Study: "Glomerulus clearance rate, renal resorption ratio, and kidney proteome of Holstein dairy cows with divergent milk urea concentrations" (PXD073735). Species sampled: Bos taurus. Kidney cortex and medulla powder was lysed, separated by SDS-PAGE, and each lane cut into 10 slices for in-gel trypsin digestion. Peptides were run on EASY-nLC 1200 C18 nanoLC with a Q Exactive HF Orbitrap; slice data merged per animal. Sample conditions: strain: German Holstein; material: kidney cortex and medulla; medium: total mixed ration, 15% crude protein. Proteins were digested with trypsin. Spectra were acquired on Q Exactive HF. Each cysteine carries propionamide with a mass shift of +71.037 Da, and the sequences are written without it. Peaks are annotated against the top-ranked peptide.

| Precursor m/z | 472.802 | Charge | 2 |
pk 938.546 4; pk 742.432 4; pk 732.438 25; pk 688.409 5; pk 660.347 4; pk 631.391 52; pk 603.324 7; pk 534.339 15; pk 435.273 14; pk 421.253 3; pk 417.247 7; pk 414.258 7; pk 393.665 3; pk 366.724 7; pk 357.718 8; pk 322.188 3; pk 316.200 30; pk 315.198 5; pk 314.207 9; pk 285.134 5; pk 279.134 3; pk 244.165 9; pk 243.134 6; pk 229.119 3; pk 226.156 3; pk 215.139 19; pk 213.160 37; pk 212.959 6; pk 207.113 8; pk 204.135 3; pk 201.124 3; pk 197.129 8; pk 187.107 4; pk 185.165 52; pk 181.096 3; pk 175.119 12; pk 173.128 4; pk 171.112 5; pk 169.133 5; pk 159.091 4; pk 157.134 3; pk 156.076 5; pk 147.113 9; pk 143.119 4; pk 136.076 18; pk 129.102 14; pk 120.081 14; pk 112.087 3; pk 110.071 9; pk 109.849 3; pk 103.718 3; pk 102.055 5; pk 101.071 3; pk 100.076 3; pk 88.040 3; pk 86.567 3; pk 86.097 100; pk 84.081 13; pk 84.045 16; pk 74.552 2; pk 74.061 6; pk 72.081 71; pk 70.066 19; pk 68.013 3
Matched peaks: 86.097 (immonium L/I), 72.081 (immonium V), 631.391 (y5), 185.165 (a2), 213.160 (b2), 316.200 (y5 2+), 732.438 (y6), 70.066 (immonium P), 215.139 (int(LT)), 534.339 (y4), 435.273 (y3), 120.081 (immonium F), 175.119 (y1), 314.207 (b3), 357.718 (y6-H2O 2+), 197.129 (int(PV)), 414.258 (y7-H2O 2+), 366.724 (y6 2+), 74.061 (immonium T), 169.133 (int(PV-CO)), 112.087 (immonium R-NH3), 322.188 (y2)
ID: VLTPVIFR (confidence 0.98)
Calculated monoisotopic mass: 943.5855 Da
Intensity explained: 69%
Backbone bonds with an ion: 6 of 7
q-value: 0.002
Protein: Small ribosomal subunit protein mS22 (MRPS22, P82649)
Location: 203-210
Neutral mass: 943.589 Da